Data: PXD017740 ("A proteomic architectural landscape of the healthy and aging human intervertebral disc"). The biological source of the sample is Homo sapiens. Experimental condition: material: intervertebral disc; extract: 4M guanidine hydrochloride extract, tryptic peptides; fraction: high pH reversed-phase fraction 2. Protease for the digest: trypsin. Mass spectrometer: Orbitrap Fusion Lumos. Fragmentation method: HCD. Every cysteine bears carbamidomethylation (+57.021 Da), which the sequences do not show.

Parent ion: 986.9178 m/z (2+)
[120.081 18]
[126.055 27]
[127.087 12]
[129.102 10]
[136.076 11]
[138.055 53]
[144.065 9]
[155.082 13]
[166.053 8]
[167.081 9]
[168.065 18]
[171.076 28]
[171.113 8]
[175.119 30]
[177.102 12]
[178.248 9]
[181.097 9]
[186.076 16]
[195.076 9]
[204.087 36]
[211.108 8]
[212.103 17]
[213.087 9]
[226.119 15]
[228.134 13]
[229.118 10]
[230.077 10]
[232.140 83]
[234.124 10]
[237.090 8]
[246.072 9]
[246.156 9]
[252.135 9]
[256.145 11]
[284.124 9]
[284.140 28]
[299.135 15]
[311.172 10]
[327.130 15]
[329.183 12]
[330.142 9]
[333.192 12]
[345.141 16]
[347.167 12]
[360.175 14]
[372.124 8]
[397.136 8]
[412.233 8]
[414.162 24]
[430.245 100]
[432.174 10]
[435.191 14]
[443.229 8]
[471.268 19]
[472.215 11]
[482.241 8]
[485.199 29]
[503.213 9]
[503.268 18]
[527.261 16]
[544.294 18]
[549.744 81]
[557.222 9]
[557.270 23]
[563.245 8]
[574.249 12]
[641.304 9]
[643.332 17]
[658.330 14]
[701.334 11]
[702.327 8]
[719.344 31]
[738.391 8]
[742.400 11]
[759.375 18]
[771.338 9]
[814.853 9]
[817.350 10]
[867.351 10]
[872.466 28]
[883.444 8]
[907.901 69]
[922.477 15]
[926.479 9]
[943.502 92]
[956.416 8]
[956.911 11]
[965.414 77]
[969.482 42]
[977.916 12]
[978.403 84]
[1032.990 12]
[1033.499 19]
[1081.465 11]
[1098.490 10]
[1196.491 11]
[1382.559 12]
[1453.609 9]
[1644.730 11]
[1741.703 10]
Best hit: (+43.01)-DSVSAAWDTYDTDRDGR [very likely]
Modifications: carbamylation on the N-terminus; Theoretical neutral mass: 1971.8195 Da; Intensity explained: 36%; Bond coverage: 12 of 16; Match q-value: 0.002; Source protein: Reticulocalbin-3 (RCN3, Q96D15); Protein positions: 116-132; Organism: Homo sapiens; Neutral mass: 1971.821 Da; Residues the ladder does not order: W7-D8, T9-D11, T12-D13
Peak assignments:
mz,ion
136.076,Y immonium
175.119,y1
232.140,y2
246.072,b2
327.130,b3-18
329.183,int VSAA
330.142,y3-17
345.141,b3
347.167,y3
414.162,b4-18
432.174,b4
485.199,b5-18
503.213,b5
503.268,y4
549.744,y9(2+)
574.249,b6
701.334,y6-18
719.344,y6
771.338,y13(2+)
814.853,y14(2+)
817.350,y7-17
907.901,y16(2+)
977.916,precursor-18(2+)
978.403,precursor-17(2+)
1081.465,y9-17
1098.490,y9
1196.491,y10-17
1382.559,y11-17
1453.609,y12-17
1741.703,b15